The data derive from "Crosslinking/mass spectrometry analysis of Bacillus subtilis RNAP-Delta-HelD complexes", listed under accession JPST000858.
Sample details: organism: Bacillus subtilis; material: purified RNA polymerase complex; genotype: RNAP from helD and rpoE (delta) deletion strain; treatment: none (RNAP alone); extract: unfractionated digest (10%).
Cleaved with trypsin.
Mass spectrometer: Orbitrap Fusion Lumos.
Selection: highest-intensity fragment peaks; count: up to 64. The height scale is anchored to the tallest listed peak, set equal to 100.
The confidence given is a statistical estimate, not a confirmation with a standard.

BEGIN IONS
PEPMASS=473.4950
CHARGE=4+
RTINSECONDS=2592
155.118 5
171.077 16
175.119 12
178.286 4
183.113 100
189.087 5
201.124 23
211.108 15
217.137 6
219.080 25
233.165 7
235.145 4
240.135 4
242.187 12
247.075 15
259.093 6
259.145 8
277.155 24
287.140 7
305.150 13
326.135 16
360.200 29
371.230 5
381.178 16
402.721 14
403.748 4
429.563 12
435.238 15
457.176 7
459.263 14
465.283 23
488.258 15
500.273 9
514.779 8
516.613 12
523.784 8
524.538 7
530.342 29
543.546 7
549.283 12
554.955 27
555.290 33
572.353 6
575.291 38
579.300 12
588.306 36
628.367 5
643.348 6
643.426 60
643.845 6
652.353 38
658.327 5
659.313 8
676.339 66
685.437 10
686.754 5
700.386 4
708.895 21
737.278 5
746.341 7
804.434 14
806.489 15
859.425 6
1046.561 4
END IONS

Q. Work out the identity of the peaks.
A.
171.077: internal-TS-H2O
175.119: y1
189.087: internal-TS
201.124: a2
211.108: b2-H2O
219.080: internal-DM-CO
242.187: internal-LK
247.075: internal-DM
259.093: internal-EE
326.135: b3-H2O
360.200: y3
371.230: internal-LKE
402.721: y7++
435.238: y11+++
457.176: b4-H2O
459.263: y8++
488.258: y4
500.273: internal-LKEE
514.779: y9-H2O++
516.613: y13+++
523.784: y9++
554.955: y14+++
555.290: y14+++ iso1
575.291: y5
579.300: y10-H2O++
588.306: y10++
643.348: y11-H2O++
643.845: y11-NH3++
652.353: y11++
658.327: y6-H2O
659.313: y6-NH3
676.339: y6
700.386: y12-NH3++
708.895: y12++
804.434: y7
1046.561: y9

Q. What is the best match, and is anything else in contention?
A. EVDMLKEELKTSQGQR [0.99]

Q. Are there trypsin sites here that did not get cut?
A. Yes, 2; the enzyme did not cut after K6 and K10.

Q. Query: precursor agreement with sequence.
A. Expected m/z 473.4952; deviation -0.4 ppm.

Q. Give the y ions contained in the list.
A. y1, y3, y4, y5, y6, y7, y8, y9, y10, y11, y12, y13 and y14.